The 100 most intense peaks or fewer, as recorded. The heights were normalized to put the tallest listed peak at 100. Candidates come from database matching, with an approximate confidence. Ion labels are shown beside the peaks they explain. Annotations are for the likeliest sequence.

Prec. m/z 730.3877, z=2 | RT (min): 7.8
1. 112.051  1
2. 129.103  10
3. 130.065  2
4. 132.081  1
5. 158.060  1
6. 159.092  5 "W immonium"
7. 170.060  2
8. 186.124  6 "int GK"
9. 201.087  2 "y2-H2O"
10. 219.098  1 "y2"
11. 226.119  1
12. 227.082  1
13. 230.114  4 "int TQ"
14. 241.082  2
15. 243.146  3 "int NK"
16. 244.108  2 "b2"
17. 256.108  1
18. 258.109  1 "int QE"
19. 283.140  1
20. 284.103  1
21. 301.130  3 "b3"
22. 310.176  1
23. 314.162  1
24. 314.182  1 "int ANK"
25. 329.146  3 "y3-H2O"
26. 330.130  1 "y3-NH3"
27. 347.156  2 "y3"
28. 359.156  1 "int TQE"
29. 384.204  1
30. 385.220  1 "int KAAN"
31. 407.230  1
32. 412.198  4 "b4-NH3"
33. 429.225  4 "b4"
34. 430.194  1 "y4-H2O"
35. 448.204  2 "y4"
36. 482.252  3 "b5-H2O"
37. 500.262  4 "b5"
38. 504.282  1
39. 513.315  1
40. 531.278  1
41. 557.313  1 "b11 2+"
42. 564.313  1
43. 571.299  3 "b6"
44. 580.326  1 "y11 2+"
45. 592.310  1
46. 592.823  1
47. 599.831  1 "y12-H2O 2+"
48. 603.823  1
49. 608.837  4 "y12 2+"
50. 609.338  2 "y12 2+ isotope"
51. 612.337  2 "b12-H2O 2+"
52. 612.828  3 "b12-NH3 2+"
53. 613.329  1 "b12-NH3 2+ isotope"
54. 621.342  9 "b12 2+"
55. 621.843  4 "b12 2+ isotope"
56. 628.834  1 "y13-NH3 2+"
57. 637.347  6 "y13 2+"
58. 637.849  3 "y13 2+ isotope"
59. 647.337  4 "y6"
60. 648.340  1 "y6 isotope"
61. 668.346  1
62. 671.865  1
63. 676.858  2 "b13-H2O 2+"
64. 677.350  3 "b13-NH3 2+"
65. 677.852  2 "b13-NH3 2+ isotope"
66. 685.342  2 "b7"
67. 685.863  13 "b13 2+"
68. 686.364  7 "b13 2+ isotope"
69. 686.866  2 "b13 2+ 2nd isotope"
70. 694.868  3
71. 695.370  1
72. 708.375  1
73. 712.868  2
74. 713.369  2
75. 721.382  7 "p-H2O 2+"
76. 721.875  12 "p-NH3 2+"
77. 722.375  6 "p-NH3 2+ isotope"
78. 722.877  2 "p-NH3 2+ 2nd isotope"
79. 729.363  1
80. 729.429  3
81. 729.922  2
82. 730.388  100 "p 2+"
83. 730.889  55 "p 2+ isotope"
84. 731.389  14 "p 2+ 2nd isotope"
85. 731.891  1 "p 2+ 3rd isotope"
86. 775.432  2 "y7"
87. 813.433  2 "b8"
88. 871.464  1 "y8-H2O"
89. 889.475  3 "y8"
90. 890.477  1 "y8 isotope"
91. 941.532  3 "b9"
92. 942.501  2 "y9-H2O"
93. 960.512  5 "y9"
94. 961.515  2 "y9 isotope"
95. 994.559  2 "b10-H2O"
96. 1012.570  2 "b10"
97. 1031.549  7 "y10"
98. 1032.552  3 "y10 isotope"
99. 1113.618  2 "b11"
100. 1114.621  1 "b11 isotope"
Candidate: WGGKAANKKATQEA - 0.99
Theoretical neutral mass: 1458.7579 Da
Intensity explained: 88%
Bonds covered: 13 of 13
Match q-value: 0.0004
Organism: Mus musculus

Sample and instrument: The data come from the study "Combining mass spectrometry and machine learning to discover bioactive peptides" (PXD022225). Material from Mus musculus was analysed. The experiment did not involve protease digestion of the sample. MS/MS fragmentation: HCD.